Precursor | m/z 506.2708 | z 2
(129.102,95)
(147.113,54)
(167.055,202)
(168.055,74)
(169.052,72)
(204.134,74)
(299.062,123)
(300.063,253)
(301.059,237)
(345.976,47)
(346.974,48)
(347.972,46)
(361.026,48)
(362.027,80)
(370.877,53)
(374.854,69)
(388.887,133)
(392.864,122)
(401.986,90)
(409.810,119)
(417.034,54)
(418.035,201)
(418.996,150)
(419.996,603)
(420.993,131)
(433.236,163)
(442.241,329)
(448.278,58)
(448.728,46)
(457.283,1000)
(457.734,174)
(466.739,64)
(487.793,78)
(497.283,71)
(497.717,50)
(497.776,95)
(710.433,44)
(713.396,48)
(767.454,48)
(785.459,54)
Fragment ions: nothing assigned
Rank 1: unassigned

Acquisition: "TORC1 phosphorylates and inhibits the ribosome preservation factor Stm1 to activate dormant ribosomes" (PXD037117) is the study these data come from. The study covers Saccharomyces cerevisiae and Homo sapiens. Conditions of this sample: extract: phosphopeptides (Fe(III)-IMAC enrichment). For these measurements the instrument was Orbitrap Fusion Lumos.